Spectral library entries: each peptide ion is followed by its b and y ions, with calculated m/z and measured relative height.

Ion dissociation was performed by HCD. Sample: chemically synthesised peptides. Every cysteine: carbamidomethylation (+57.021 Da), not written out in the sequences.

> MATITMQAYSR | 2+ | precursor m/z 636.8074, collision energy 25
175.119	7	y1+
203.085	19	b2+
304.133	27	b3+
417.217	7	b4+
425.214	10	y3+
496.251	16	y4+
518.264	3	b5+
535.769	9	y9++
624.310	25	y5+
755.350	39	y6+
856.398	100	y7+
969.482	26	y8+
1011.464	2	b9+
1070.530	31	y9+
1141.567	9	y10+

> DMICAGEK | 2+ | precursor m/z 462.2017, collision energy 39
147.113	39	y1+
247.075	32	b2+
276.155	13	y2+
333.177	64	y3+
339.168	1	y6++
404.214	69	y4+
564.245	100	y5+
677.329	49	y6+

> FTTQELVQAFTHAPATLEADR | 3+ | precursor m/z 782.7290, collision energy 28
175.119	21	y1+
249.123	56	b2+
472.246	12	y9++
478.230	16	b4+
490.226	11	y4+
591.299	13	y11++
607.272	17	b5+
664.833	13	y12++
700.352	53	y13++
720.356	24	b6+
764.381	43	y14++
813.915	80	y15++
870.457	67	y16++
872.439	100	b16++
872.447	100	y8+
934.979	74	y17++
943.484	33	y9+
999.008	26	y18++
1049.532	59	y19++

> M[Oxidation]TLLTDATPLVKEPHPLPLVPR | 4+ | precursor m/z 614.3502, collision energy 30
175.119	5	y1+
186.124	2	y3++
249.090	48	b2+
272.172	7	y2+
291.192	24	y5++
362.174	28	b3+
371.240	3	y3+
396.261	12	y7++
464.790	4	y8++
475.258	9	b4+
513.316	29	y9++
531.328	45	y14+++
555.296	2	b15+++
565.010	5	y15+++
576.306	4	b5+
577.838	3	y10++
581.377	100	y5+
588.689	4	y16+++
625.341	3	b17+++
627.031	6	y17+++
641.885	16	y11++
660.714	27	y18+++
694.461	4	y6+
698.409	24	y19+++
715.384	3	b13++
736.103	12	y20+++
747.961	12	y13++
762.370	8	b7+
769.786	3	y21+++
791.514	44	y7+
796.488	90	y14++
832.440	5	b15++
847.012	8	y15++
863.418	3	b8+
882.530	5	y16++
928.573	2	y8+
940.044	4	y17++
990.568	12	y18++
1025.625	14	y9+
1154.668	3	y10+
1282.763	2	y11+

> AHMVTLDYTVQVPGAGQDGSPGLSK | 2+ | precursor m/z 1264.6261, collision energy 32
209.103	31	b2+
234.145	5	y2+
340.144	38	b3+
439.212	23	b4+
501.303	37	y5+
540.260	12	b5+
635.325	14	y14++
645.357	20	y7+
653.344	11	b6+
760.384	6	y8+
768.371	28	b7+
888.442	5	y9+
931.434	22	b8+
945.464	11	y10+
1014.478	15	b20++
1032.482	13	b9+
1073.522	7	y12+
1131.550	9	b10+
1170.575	100	y13+
1259.609	25	b11+
1269.643	17	y14+
1358.677	26	b12+
1397.702	11	y15+
1496.770	8	y16+
1760.881	5	y18+

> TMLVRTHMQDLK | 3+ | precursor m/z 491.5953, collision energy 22
147.113	4	y1+
233.095	14	b2+
260.197	37	y2+
346.180	2	b3+
375.224	1	y3+
386.195	1	y6++
420.231	2	b7++
485.752	2	b8++
503.282	1	y4+
514.769	3	y8++
549.781	1	b9++
564.303	15	y9++
601.349	1	b5+
607.294	86	b10++
620.845	100	y10++
634.323	2	y5+
663.836	5	b11++
686.365	11	y11++
702.397	1	b6+
771.382	1	y6+
839.456	1	b7+

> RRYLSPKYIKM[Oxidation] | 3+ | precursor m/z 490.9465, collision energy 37
157.108	4	b2++
166.053	88	y1+
294.148	67	y2+
338.698	8	b5++
387.224	3	b6++
407.232	6	y3+
451.272	100	b7++
532.804	66	b8++
570.296	3	y4+
589.346	44	b9++
589.357	44	b4+
653.393	27	b10++
698.391	2	y5+
773.442	8	b6+
901.537	7	b7+
1064.600	5	b8+

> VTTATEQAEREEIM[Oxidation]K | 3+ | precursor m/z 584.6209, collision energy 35
147.113	49	y1+
201.123	78	b2+
294.148	81	y2+
407.232	21	y3+
511.253	5	y8++
536.275	4	y4+
575.282	32	y9++
639.803	35	y10++
665.317	4	y5+
690.327	85	y11++
725.846	60	y12++
776.370	100	y13++
821.419	12	y6+
826.893	37	y14++
950.461	13	y7+
1021.498	31	y8+
1149.557	17	y9+
1278.599	18	y10+
1379.647	6	y11+

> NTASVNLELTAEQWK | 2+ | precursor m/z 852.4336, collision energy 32
147.113	12	y1+
216.098	100	b2+
287.135	25	b3+
333.192	30	y2+
374.167	22	b4+
461.251	26	y3+
590.293	29	y4+
661.330	38	y5+
700.362	6	b7+
762.378	56	y6+
875.462	58	y7+
1004.505	63	y8+
1117.589	29	y9+
1231.632	77	y10+
1330.700	21	y11+
1417.732	28	y12+
1488.769	19	y13+

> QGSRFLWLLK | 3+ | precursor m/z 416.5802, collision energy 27
147.113	81	y1+
186.087	1	b2+
187.144	4	y3++
260.197	79	y2+
280.184	8	y4++
336.726	1	y5++
373.281	60	y3+
429.220	44	b4+
438.230	3	b7++
488.311	2	y7++
494.772	3	b8++
531.827	12	y8++
551.314	10	b9++
559.360	100	y4+
560.337	59	y9++
576.289	2	b5+
689.373	5	b6+
819.513	3	y6+
875.452	6	b7+
988.536	4	b8+

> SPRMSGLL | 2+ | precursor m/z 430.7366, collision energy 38
132.102	68	y1+
185.092	3	b2+
236.620	1	b4++
245.186	3	y2+
280.136	1	b5++
308.647	1	b6++
341.193	14	b3+
365.189	1	b7++
472.234	4	b4+
559.266	9	b5+
616.287	100	b6+
676.381	2	y6+
729.371	17	b7+
773.434	1	y7+

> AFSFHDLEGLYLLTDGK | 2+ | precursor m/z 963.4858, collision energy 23
147.113	6	y1+
204.134	65	y2+
219.113	4	b2+
306.145	7	b3+
319.161	31	y3+
420.209	64	y4+
533.293	39	y5+
590.272	43	b5+
640.801	5	b11++
646.377	33	y6+
705.299	37	b6+
737.383	100	y13++
809.440	43	y7+
810.917	49	y14++
818.383	39	b7+
854.433	97	y15++
927.967	8	y16++
947.426	63	b8+
979.546	71	y9+
1004.447	10	b9+
1108.589	47	y10+
1117.531	38	b10+
1221.672	40	y11+
1280.595	24	b11+
1336.699	70	y12+
1393.679	45	b12+
1473.758	25	y13+
1506.763	47	b13+
1607.810	11	b14+
1722.837	48	b15+

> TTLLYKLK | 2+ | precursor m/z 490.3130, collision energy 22
147.113	10	y1+
203.103	63	b2+
260.197	6	y2+
316.187	19	b3+
388.292	8	y3+
389.265	38	y6++
429.271	10	b4+
439.789	26	y7++
551.355	46	y4+
592.334	3	b5+
664.439	56	y5+
720.429	2	b6+
777.523	100	y6+
833.513	11	b7+
878.571	5	y7+

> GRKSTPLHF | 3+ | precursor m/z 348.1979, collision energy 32
166.086	32	y1+
171.616	3	b3++
214.130	22	b2+
215.132	11	b4++
257.145	31	y4++
265.656	3	b5++
303.145	100	y2+
307.668	1	y5++
314.182	4	b6++
342.225	30	b3+
370.724	3	b7++
416.229	19	y3+
429.257	10	b4+
439.254	6	b8++
513.282	33	y4+
530.305	9	b5+
614.330	2	y5+
627.357	1	b6+
740.441	8	b7+